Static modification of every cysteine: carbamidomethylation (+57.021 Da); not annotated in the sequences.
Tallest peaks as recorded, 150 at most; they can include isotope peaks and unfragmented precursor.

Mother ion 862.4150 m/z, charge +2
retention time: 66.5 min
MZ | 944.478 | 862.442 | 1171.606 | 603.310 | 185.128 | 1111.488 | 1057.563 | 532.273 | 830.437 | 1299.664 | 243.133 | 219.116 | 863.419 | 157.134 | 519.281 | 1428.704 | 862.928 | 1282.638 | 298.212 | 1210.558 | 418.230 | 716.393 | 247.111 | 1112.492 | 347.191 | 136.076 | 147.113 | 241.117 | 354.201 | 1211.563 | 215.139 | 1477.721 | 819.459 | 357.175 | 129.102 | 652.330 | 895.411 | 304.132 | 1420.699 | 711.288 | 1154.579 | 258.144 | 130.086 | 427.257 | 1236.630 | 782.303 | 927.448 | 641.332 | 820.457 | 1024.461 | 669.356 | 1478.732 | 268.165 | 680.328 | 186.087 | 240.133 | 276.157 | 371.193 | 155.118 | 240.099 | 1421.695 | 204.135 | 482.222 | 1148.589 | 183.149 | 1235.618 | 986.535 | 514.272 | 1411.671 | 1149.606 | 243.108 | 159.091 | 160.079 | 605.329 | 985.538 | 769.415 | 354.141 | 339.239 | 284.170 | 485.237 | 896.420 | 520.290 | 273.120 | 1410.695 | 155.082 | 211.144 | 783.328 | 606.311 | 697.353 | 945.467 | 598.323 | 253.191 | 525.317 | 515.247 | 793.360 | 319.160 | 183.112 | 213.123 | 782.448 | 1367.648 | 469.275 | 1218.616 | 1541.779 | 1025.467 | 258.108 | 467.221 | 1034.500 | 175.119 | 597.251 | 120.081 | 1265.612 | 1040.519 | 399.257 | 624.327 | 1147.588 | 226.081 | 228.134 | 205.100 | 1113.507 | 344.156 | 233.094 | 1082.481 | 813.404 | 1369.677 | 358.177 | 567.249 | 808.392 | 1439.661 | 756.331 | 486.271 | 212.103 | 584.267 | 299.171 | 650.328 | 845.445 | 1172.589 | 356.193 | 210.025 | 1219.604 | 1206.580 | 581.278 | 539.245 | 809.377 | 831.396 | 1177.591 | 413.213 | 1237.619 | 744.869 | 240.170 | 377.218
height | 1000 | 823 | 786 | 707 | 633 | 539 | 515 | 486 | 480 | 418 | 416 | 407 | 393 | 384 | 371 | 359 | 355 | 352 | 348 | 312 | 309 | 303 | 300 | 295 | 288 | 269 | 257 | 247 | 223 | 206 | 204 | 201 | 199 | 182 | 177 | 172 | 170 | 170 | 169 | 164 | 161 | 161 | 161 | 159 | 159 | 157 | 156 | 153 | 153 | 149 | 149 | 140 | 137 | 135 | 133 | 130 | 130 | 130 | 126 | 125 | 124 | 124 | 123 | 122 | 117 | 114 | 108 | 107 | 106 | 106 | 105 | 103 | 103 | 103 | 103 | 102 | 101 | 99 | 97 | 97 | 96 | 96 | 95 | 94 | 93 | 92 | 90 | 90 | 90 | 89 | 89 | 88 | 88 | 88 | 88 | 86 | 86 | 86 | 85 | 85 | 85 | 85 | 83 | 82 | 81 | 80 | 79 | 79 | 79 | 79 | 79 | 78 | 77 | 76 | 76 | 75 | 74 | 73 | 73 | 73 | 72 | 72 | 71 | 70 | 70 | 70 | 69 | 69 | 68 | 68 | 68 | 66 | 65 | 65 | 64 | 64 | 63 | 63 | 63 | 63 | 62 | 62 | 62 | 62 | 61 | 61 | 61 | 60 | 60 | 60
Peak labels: y_1 (147.113) | y_2 (204.135) | y_3 (319.160) | y_4 (482.222) | y_5 (597.251) | y_6 (711.288) | y_8 (895.411) | y_9 (1024.461) | y_10 (1111.488) | y_11 (1210.558) | y_13 (1420.699) | y_14 (1477.721) | b_2 (247.111) | b_3 (304.132) | b_5 (514.272) | y_1-H2O (129.102) | y_1-NH3 (130.086) | b_2-CH4SO (183.112) | b_3-CH4SO (240.133) | a_2 (219.116) | a_5 (486.271) | imm Y (136.076) | y_8 13C (896.420) | y_9 13C (1025.467) | y_10 13C (1112.492) | y_11 13C (1211.563) | y_13 13C (1421.695) | y_14 13C (1478.732)
Likeliest peptide: M[Oxidation]VGPIVSELANDYDGK
Estimated probability: 99%
Modified residues: oxidation on M1
Chemical formula: C74H118N18O27S
Error: +1.2 ppm
Share of listed intensity explained: 21%
Bond coverage: 12 of 15
Measured neutral mass: 1722.815 Da

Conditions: Sample: Segatella baroniae B14. Sample details: strain: B14; material: cells; medium: M2-B. Proteins were subjected to digestion with trypsin. Run on Q Exactive HF, fragmented with HCD.